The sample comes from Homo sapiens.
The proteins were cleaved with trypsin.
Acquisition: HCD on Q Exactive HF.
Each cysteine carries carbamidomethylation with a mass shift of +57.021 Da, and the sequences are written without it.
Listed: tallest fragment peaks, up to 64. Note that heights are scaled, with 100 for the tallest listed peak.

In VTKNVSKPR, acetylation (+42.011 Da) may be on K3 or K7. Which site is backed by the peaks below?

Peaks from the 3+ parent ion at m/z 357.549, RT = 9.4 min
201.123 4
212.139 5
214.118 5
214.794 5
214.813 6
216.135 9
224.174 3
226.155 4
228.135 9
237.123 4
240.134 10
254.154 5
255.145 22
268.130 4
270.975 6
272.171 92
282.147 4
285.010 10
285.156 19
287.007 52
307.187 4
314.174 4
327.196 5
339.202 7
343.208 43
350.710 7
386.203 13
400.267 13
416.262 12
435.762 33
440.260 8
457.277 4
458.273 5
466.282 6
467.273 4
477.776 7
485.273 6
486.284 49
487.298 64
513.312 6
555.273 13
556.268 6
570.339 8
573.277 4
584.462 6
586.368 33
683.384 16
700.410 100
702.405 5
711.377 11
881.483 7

The modification is placed on K3, which gives VTK(ac)NVSKPR. Supporting ion data: y4+ at 487.298, y5+ at 586.368 and y6+ at 700.410. Fit: K3, not K7.

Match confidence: very high
Interpreted peaks: 201.123 b2+, 214.118 int(NV), 216.135 int(SK), 226.155 int(KP), 255.145 y2-NH3+, 272.171 y2+, 285.156 int(K(ac)N), 350.710 y6++, 386.203 int(TK(ac)N), 400.267 y3+, 435.762 y7++, 457.277 a4+, 477.776 y8-NH3++, 485.273 b4+, 486.284 y8++, 487.298 y4+, 586.368 y5+, 683.384 y6-NH3+, 700.410 y6+